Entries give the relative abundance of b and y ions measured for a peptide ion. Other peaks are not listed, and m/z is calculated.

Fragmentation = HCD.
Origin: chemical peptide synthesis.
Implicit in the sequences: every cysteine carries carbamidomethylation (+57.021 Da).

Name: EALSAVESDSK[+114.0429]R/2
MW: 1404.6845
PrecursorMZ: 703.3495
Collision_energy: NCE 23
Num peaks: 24
175.119 60 y1
201.087 200 b2
314.171 170 b3
401.203 110 b4
417.257 30 y2
467.733 30 y7++
472.240 210 b5
503.252 30 y8++
504.289 120 y3
546.768 220 y9++
571.309 250 b6
603.310 400 y10++
619.316 140 y4
638.828 50 y11++
700.351 140 b7
706.348 549 y5
787.383 40 b8
835.390 999 y6
902.410 50 b9
934.459 749 y7
1005.496 370 y8
1092.528 490 y9
1205.612 30 y10
1231.580 30 b11

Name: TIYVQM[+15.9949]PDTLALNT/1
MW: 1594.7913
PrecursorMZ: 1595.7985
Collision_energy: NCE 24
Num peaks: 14
378.202 20 b3
605.329 30 b5
752.365 350 b6
844.441 999 y8
964.444 140 b8
991.477 220 y9
1065.492 140 b9
1119.535 210 y10
1178.576 529 b10
1218.604 90 y11
1249.613 470 b11
1362.697 500 b12
1381.667 180 y12
1476.740 240 b13

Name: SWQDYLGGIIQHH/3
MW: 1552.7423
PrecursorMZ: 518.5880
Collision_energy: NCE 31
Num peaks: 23
156.077 440 y1
267.643 140 y4++
274.119 759 b2
293.136 300 y2
324.185 90 y5++
352.696 90 y6++
381.206 240 y7++
402.177 60 b3
421.194 250 y3
437.748 180 y8++
517.204 160 b4
519.280 160 y9++
534.278 669 y4
576.793 140 y10++
640.823 200 y11++
647.362 100 y5
680.267 100 b5
704.384 240 y6
761.405 999 y7
874.489 210 y8
907.394 50 b8
1037.553 80 y9
1152.580 50 y10

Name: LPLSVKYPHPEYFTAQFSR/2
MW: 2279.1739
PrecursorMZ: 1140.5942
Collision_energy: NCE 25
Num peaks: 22
175.119 20 y1
324.228 30 b3
411.260 70 b4
510.329 120 b5
638.424 280 b6
740.354 30 y12++
801.487 549 b7
821.886 40 y13++
856.431 30 y7
885.934 100 y14++
898.540 40 b8
935.468 60 y15++
978.984 140 y16++
1019.495 40 y8
1035.599 100 b9
1084.052 110 y18++
1245.590 260 y10
1261.694 50 b11
1382.649 50 y11
1479.702 999 y12
1642.765 380 y13
1770.860 120 y14

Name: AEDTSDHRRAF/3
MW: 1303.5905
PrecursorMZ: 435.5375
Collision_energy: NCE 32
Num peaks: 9
166.086 40 y1
201.087 170 b2
343.696 999 y5++
393.224 50 y3
444.725 80 y7++
495.249 579 y8++
534.745 120 b9++
552.763 969 y9++
617.284 430 y10++

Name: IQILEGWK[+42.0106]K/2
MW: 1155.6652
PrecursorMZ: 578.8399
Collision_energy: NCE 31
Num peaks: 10
147.113 70 y1
242.150 789 b2
317.218 190 y2
355.234 170 b3
503.298 90 y3
560.319 330 y4
689.362 260 y5
802.446 450 y6
915.530 999 y7
1043.588 70 y8

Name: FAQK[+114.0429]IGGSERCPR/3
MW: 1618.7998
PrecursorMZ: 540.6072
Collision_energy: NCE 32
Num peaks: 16
175.119 20 y1
219.113 140 b2
272.172 30 y2
294.655 20 y4++
347.171 40 b3
431.203 40 y7++
432.202 10 y3
459.714 420 y8++
516.256 579 y9++
516.759 240 b9++
588.303 10 y4
589.309 30 b4
637.325 609 y10++
701.354 999 y11++
736.873 619 y12++
918.421 10 y8

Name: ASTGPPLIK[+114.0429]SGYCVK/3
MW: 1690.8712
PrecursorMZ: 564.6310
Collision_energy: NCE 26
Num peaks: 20
136.075 50 Imm-Y
147.113 80 y1
159.076 190 b2
246.181 40 y2
317.146 40 b4
406.212 60 y3
478.237 450 y7++
534.779 190 y8++
569.275 80 y4
624.335 70 b7
626.297 290 y5
639.847 230 y10++
688.374 999 y11++
713.329 629 y6
716.884 559 y12++
767.408 639 y13++
810.924 150 y14++
955.467 210 y7
1068.551 80 y8
1278.688 90 y10

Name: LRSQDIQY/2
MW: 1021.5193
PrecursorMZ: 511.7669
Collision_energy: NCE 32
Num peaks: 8
182.081 250 y1
270.192 30 b2
300.659 80 b5++
310.140 30 y2
485.283 50 b4
600.310 999 b5
713.394 330 b6
841.453 220 b7

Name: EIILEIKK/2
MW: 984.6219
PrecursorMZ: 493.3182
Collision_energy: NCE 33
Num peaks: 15
147.113 350 y1
243.134 509 b2
275.208 370 y2
315.713 50 y5++
356.218 410 b3
372.255 150 y6++
388.292 290 y3
428.797 20 y7++
469.302 100 b4
517.334 519 y4
598.345 20 b5
630.419 999 y5
743.503 899 y6
839.524 50 b7
856.587 30 y7